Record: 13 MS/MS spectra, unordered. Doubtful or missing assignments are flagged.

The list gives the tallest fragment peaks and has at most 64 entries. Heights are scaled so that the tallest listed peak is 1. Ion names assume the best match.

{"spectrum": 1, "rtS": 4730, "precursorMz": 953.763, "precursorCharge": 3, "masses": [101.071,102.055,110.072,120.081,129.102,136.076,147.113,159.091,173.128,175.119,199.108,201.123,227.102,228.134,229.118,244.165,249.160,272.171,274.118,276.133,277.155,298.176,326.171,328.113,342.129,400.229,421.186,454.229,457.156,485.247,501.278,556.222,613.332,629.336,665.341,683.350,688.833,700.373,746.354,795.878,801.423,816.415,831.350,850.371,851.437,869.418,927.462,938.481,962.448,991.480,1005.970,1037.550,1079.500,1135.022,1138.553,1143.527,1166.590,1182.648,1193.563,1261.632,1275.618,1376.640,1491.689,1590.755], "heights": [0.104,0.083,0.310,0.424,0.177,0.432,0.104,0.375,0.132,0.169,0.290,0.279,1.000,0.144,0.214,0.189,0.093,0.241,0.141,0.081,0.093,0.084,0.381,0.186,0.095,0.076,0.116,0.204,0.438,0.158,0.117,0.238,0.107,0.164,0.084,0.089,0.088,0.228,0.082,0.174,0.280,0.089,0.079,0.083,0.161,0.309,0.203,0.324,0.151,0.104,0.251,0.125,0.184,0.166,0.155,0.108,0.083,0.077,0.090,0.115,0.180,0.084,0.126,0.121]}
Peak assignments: -
Possible sequences: no confident match

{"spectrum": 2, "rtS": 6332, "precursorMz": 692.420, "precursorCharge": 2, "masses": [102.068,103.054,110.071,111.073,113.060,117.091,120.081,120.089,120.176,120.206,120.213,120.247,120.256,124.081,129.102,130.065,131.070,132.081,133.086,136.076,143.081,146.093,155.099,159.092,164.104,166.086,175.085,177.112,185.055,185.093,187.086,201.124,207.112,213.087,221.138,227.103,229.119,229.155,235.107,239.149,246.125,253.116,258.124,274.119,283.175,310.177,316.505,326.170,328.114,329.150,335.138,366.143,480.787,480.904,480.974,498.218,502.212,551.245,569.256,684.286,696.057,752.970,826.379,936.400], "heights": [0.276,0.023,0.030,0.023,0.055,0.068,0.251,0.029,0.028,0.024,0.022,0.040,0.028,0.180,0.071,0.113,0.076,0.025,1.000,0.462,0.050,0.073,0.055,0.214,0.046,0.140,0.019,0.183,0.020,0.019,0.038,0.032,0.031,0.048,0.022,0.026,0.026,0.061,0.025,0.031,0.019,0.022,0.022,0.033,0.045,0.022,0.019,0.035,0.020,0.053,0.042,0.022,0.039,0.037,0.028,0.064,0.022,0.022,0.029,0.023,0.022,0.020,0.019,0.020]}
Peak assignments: -
Possible sequences: not identified

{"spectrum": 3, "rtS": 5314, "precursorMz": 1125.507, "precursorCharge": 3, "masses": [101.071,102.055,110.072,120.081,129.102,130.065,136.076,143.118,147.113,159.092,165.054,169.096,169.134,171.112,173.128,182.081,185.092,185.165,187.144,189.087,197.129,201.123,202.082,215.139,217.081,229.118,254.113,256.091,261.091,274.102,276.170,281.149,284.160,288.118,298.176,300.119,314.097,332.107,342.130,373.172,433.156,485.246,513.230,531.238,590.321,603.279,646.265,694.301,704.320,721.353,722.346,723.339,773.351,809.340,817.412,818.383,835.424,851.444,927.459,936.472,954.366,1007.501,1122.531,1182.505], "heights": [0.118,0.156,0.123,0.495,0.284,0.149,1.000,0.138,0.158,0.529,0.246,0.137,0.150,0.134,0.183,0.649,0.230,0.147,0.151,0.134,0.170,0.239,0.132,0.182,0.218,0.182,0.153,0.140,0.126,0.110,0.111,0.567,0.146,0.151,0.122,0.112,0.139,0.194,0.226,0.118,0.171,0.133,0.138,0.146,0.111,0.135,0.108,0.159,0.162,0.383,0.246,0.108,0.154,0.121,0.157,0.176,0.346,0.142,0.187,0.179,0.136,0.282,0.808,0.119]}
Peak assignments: -
Possible sequences: not identified

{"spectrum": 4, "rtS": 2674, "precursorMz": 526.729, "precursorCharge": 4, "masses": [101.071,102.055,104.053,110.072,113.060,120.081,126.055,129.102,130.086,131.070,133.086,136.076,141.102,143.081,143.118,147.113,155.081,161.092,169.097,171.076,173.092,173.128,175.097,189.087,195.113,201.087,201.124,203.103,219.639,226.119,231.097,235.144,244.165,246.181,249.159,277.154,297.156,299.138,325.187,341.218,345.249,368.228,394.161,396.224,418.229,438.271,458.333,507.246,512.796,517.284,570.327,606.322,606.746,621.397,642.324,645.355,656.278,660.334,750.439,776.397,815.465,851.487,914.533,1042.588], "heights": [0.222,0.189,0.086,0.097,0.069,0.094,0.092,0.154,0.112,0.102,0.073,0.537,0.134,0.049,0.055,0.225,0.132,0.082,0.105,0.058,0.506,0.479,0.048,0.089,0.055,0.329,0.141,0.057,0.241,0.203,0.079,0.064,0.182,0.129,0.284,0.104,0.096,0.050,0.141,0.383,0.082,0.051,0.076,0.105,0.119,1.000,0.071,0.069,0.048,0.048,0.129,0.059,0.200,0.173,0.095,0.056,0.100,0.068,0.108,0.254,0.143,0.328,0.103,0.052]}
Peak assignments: -
Possible sequences: unidentified

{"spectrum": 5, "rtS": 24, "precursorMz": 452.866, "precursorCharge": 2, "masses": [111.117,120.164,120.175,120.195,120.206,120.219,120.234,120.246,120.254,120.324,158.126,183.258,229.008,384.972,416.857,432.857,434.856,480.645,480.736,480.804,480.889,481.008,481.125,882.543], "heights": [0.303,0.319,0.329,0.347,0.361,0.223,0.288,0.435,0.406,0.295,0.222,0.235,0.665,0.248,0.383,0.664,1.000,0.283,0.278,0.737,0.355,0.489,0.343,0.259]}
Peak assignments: -
Possible sequences: not identified

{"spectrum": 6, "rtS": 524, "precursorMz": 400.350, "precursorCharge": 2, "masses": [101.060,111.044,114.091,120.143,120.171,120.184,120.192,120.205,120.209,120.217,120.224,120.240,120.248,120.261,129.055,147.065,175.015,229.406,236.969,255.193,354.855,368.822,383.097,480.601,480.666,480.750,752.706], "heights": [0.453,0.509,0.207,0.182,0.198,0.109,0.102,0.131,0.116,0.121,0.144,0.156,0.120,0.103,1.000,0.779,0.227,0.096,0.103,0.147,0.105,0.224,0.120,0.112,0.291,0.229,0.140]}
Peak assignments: -
Possible sequences: not identified

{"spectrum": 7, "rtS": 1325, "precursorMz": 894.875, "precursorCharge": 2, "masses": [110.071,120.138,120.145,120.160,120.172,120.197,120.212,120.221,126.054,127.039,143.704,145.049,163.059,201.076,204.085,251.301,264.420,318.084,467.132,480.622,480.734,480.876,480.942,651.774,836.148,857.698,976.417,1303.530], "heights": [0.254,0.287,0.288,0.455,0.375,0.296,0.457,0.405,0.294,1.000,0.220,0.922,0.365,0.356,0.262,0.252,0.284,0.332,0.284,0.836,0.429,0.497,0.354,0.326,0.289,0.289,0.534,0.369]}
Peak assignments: -
Possible sequences: no peptide assigned

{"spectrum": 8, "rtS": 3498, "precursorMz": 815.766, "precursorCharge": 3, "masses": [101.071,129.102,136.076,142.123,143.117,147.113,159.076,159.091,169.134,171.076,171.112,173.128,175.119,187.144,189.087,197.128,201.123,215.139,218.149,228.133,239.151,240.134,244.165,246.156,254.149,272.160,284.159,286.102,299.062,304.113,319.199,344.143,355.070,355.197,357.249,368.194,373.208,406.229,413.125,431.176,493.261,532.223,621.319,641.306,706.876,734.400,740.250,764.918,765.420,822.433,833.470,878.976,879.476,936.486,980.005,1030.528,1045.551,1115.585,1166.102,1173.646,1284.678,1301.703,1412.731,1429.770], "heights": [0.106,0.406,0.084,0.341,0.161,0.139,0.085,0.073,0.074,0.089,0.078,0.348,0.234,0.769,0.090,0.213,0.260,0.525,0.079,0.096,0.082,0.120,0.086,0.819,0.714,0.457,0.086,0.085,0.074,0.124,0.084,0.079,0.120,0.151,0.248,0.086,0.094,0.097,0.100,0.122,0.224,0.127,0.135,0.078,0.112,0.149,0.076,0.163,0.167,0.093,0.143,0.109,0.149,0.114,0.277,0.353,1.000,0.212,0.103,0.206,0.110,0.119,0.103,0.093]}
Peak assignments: -
Possible sequences: unassigned

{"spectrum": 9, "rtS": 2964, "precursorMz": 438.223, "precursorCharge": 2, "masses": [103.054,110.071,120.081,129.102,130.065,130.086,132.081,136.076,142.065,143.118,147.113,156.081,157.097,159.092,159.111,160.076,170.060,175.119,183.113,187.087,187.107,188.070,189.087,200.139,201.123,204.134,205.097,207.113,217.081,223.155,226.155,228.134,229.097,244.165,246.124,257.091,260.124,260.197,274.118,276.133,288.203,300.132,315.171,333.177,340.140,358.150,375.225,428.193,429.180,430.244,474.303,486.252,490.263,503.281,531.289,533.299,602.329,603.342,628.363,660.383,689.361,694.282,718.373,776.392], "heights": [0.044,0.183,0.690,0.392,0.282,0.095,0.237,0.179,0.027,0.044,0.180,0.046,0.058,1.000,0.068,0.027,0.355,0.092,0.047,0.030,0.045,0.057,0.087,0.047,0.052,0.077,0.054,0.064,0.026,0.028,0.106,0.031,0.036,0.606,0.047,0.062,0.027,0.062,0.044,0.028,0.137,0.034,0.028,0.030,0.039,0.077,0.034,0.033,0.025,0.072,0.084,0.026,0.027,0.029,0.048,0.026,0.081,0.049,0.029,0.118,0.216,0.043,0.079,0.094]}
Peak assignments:
y1 147.11
y2 260.20
y3 375.23
y4 503.28
y7 776.39
y1-H2O 129.10
y1-NH3 130.09
y4-NH3 486.25
a2 143.12
Possible sequences:
- VASDQDLK (0.75)
- something unlisted (0.25)

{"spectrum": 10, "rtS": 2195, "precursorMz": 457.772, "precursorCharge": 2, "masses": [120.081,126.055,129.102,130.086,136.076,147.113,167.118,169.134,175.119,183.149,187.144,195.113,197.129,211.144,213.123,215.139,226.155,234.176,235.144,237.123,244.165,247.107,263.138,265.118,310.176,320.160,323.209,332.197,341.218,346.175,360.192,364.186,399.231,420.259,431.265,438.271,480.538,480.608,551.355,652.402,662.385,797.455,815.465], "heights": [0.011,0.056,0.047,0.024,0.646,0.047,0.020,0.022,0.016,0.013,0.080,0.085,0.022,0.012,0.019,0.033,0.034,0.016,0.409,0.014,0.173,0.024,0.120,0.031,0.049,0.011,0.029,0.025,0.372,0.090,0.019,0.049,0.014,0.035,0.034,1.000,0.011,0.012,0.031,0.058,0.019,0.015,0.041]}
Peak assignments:
y1 147.11
y2 244.17
y3 341.22
y4 438.27
y5 551.36
b3 364.19
y1-H2O 129.10
y1-NH3 130.09
y2-H2O 226.16
y3-H2O 323.21
y4-H2O 420.26
b3-H2O 346.18
PP-CO internal 167.12
LP-CO internal 183.15
PP internal 195.11
LP internal 211.14
imm Y 136.08
Possible sequences:
- YISLPPPK (0.95)
Theoretical neutral mass: 913.5273 Da | From protein: Probable cardiolipin synthase (CMP-forming) (CLS, Q8MZC4) | Protein positions: 233-240 | Protein's organism: Drosophila melanogaster

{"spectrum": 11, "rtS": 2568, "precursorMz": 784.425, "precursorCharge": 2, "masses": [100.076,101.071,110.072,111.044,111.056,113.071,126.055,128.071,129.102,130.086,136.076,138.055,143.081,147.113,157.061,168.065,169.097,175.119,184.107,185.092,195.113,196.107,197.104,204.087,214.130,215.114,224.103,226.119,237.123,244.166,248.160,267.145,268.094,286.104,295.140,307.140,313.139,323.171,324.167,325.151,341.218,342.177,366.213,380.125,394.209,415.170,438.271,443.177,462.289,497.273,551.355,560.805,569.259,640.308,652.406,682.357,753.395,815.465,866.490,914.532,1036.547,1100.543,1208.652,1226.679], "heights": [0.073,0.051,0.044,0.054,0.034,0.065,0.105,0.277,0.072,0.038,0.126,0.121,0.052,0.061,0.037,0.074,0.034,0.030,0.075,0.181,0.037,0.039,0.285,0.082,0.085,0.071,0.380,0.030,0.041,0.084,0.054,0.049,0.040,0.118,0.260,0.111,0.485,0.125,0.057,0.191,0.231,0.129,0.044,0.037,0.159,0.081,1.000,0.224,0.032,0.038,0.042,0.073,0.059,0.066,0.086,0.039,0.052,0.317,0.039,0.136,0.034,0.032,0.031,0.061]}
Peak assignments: -
Possible sequences: not identified

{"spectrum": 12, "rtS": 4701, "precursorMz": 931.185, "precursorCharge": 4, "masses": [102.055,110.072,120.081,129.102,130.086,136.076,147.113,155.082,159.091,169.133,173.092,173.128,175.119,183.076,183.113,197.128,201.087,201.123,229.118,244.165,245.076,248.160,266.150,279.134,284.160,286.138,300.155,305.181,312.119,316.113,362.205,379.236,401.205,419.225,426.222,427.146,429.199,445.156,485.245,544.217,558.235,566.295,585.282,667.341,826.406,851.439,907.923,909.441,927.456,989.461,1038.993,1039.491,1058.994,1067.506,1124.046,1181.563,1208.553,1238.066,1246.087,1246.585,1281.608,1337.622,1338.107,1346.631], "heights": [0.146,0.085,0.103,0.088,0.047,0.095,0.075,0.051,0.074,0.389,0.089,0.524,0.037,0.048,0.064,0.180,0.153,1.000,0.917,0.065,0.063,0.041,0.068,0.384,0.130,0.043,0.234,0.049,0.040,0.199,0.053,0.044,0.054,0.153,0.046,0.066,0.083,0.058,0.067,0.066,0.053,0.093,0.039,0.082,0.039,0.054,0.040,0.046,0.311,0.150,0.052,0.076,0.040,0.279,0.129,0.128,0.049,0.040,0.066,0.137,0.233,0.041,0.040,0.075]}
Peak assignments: -
Possible sequences: no confident match

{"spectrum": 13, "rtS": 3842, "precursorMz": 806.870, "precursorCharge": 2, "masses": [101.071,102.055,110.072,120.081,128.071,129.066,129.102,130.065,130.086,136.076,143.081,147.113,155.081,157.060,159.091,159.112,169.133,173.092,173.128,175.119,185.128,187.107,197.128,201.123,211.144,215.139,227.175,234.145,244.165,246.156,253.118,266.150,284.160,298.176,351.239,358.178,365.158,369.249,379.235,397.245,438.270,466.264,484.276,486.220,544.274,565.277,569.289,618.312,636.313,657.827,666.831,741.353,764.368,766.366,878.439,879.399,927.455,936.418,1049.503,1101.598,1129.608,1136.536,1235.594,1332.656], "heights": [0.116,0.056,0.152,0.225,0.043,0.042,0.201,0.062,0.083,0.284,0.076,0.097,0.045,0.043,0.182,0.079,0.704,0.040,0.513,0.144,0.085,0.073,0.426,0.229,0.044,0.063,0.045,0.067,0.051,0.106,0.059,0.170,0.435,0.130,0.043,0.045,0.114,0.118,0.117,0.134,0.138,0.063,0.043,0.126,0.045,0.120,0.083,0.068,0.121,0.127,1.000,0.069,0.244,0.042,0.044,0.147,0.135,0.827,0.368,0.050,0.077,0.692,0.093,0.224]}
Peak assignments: -
Possible sequences: unassigned

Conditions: Biological source: Drosophila melanogaster. Digestion enzyme: trypsin. Acquired on Q Exactive with HCD.